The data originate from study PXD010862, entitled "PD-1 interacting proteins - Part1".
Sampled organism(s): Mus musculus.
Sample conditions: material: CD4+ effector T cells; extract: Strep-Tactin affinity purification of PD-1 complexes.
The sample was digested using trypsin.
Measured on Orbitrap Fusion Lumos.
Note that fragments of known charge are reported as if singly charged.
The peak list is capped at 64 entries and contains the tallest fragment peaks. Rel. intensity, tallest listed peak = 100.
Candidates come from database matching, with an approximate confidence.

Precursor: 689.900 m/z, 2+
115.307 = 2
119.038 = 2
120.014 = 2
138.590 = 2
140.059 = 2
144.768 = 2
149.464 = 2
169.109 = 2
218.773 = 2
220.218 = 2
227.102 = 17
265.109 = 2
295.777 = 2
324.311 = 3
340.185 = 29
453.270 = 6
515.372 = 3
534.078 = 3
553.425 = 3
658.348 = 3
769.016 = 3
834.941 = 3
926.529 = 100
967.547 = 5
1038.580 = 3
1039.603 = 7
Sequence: PEIIPILEEGLR, 0.75
Precursor neutral mass: 1377.785 Da
Peak annotations:
115.307 = 2 [n/a]
119.038 = 2 [n/a]
120.014 = 2 [n/a]
138.590 = 2 [n/a]
140.059 = 2 [n/a]
144.768 = 2 [n/a]
149.464 = 2 [n/a]
169.109 = 2 [n/a]
218.773 = 2 [n/a]
220.218 = 2 [n/a]
227.102 = 17 [b2]
265.109 = 2 [n/a]
295.777 = 2 [n/a]
324.311 = 3 [n/a]
340.185 = 29 [b3]
453.270 = 6 [b4]
515.372 = 3 [n/a]
534.078 = 3 [n/a]
553.425 = 3 [n/a]
658.348 = 3 [n/a]
769.016 = 3 [n/a]
834.941 = 3 [n/a]
926.529 = 100 [y8]
967.547 = 5 [n/a]
1038.580 = 3 [n/a]
1039.603 = 7 [y9]